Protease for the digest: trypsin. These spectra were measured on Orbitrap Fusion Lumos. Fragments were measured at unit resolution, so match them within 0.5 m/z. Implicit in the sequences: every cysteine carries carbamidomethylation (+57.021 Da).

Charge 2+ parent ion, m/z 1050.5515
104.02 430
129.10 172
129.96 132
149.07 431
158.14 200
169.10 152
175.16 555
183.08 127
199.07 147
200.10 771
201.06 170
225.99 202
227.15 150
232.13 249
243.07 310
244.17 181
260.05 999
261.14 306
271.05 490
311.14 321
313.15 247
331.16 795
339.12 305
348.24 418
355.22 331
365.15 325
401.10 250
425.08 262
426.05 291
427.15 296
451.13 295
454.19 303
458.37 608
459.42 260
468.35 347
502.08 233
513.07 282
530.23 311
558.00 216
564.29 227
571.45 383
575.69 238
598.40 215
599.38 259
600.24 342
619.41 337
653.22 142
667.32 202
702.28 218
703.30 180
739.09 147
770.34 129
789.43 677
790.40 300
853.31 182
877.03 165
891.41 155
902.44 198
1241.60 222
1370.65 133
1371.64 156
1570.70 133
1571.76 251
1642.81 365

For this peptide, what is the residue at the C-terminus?
Arginine, i.e. R.

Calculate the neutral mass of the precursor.
Result 2099.088 Da; calc: (m/z − 1.00728) × 2.

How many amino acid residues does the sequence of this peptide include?
Length: 20 residues.

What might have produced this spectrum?
MQAQASIEGGPQLSMLGLLR 99%

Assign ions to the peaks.
y1-NH3 (158.14) | y1 (175.16) | a2 (232.13) | b2-NH3 (243.07) | b2 (260.05) | b3-H2O (313.15) | b3 (331.16) | y4 (458.37) | y4 13C (459.42) | b5 (530.23) | y10 2+ (564.29) | y5 (571.45) | b6-H2O (599.38) | b6-NH3 (600.24) | a7 or y6 (702.28) | y7 (789.43) | y7 13C (790.40) | y8 (902.44) | y12 (1241.60) | y13 or a14 (1370.65) | b16 (1642.81)

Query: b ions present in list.
b2, b3, b5 and b16.

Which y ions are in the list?
y1, y4, y5, y7, y8, y10 and y12.

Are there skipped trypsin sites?
No, none.

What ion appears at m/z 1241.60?
m/z 1241.60, ion y12, the last 12 residues (GGPQLSMLGLLR), charge 1+.